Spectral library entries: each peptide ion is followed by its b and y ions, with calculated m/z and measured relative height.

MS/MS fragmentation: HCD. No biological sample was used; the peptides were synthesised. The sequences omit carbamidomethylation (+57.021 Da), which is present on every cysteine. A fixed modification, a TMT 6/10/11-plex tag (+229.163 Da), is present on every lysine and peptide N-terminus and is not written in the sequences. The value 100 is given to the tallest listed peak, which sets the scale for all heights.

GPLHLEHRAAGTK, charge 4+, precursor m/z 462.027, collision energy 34
(287.192 : 12) b1;
(317.697 : 43) b4 2+;
(374.239 : 6) b5 2+;
(376.276 : 7) y1;
(384.244 : 3) b2;
(390.563 : 3) b8 3+;
(404.573 : 4) y9 3+;
(416.764 : 4) y6 2+;
(438.761 : 6) b6 2+;
(450.260 : 20) y10 3+;
(485.293 : 49) y7 2+;
(497.328 : 85) b3;
(520.305 : 3) y12 3+;
(534.345 : 6) y3;
(549.815 : 67) y8 2+;
(605.382 : 3) y4;
(606.357 : 100) y9 2+;
(634.387 : 9) b4;
(674.886 : 10) y10 2+;
(676.419 : 6) y5

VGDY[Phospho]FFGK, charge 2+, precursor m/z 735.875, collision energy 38
(329.239 : 70) b1;
(376.276 : 40) y1;
(386.260 : 21) b2;
(433.297 : 52) y2;
(501.287 : 100) b3;
(580.366 : 38) y3;
(727.434 : 20) y4;
(744.317 : 16) b4;
(970.464 : 27) y5;
(1038.453 : 12) b6;
(1085.491 : 6) y6;
(1095.475 : 8) b7;
(1142.512 : 35) y7

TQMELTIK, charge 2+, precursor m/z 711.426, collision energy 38
(331.218 : 41) b1;
(376.276 : 100) y1;
(459.276 : 37) b2;
(489.360 : 31) y2;
(590.317 : 20) b3;
(590.407 : 39) y3;
(703.492 : 26) y4;
(719.360 : 54) b4;
(832.444 : 26) b5;
(933.491 : 33) b6;
(963.575 : 16) y6;
(1046.575 : 17) b7;
(1091.633 : 10) y7

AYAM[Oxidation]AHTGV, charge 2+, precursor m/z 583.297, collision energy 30
(118.086 : 4) y1;
(175.108 : 3) y2;
(276.155 : 17) y3;
(301.207 : 4) b1;
(413.214 : 23) y4;
(445.723 : 90) b6 2+;
(484.251 : 7) y5;
(496.247 : 100) b7 2+;
(524.758 : 34) b8 2+;
(535.308 : 8) b3;
(682.343 : 26) b4;
(753.380 : 50) b5;
(890.439 : 13) b6

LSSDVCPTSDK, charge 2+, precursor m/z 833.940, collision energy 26
(343.254 : 30) b1;
(376.276 : 100) y1;
(430.286 : 14) b2;
(491.303 : 6) y2;
(517.318 : 6) b3;
(578.335 : 8) y3;
(632.345 : 68) b4;
(679.382 : 3) y4;
(731.414 : 27) b5;
(776.435 : 43) y5;
(891.444 : 40) b6;
(936.466 : 30) y6;
(1035.534 : 46) y7;
(1150.561 : 5) y8;
(1237.593 : 9) y9;
(1291.604 : 59) b10;
(1324.625 : 30) y10

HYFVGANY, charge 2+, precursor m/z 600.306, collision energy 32
(182.081 : 16) y1;
(296.124 : 31) y2;
(367.229 : 30) b1;
(388.718 : 37) b4 2+;
(417.229 : 100) b5 2+;
(452.748 : 20) b6 2+;
(509.769 : 12) b7 2+;
(530.292 : 65) b2;
(677.361 : 84) b3;
(776.429 : 46) b4;
(833.451 : 42) b5;
(904.488 : 43) b6;
(1018.531 : 12) b7

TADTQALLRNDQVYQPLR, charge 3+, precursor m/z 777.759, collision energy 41
(175.119 : 100) y1;
(288.203 : 4) y2;
(331.218 : 22) b1;
(385.256 : 44) y3;
(402.255 : 15) b2;
(513.314 : 9) y4;
(517.282 : 77) b3;
(618.330 : 25) b4;
(644.841 : 3) y10 2+;
(657.372 : 5) b10 2+;
(676.378 : 22) y5;
(701.383 : 3) y11 2+;
(714.886 : 64) b11 2+;
(746.388 : 36) b5;
(757.926 : 2) y12 2+;
(775.446 : 11) y6;
(778.915 : 45) b12 2+;
(793.444 : 3) y13 2+;
(817.425 : 46) b6;
(828.449 : 22) b13 2+;
(857.473 : 2) y14 2+;
(903.505 : 45) y7;
(907.997 : 29) y15 2+;
(909.981 : 9) b14 2+;
(930.509 : 19) b7;
(965.511 : 4) y16 2+;
(974.010 : 6) b15 2+;
(1001.029 : 4) y17 2+;
(1018.532 : 8) y8;
(1043.593 : 6) b8;
(1079.079 : 7) b17 2+;
(1132.575 : 16) y9

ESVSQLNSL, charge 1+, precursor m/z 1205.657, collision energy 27
(359.213 : 25) b1;
(446.245 : 20) b2;
(545.313 : 61) b3;
(632.345 : 37) b4;
(661.352 : 3) y6;
(760.404 : 87) b5;
(847.452 : 5) y8;
(873.488 : 100) b6;
(987.531 : 68) b7;
(1074.563 : 52) b8

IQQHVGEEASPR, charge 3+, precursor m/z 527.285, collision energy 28
(272.172 : 3) y2;
(343.254 : 2) b1;
(359.204 : 2) y3;
(368.719 : 100) b4 2+;
(418.253 : 43) b5 2+;
(422.712 : 3) y8 2+;
(430.241 : 12) y4;
(446.764 : 10) b6 2+;
(471.313 : 6) b2;
(491.241 : 8) y9 2+;
(511.285 : 11) b7 2+;
(559.283 : 8) y5;
(575.806 : 7) b8 2+;
(599.371 : 34) b3;
(611.325 : 4) b9 2+;
(654.841 : 2) b10 2+;
(688.326 : 7) y6;
(736.430 : 15) b4;
(745.348 : 89) y7;
(844.416 : 27) y8;
(981.475 : 2) y9

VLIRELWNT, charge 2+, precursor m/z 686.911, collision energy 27
(120.066 : 3) y1;
(234.108 : 11) y2;
(329.239 : 27) b1;
(420.188 : 5) y3;
(420.779 : 13) b5 2+;
(442.323 : 9) b2;
(477.321 : 8) b6 2+;
(555.407 : 9) b3;
(570.361 : 28) b7 2+;
(627.382 : 100) b8 2+;
(711.508 : 4) b4;
(818.416 : 8) y6;
(840.550 : 4) b5;
(931.500 : 16) y7;
(953.635 : 12) b6;
(1044.584 : 49) y8;
(1139.714 : 11) b7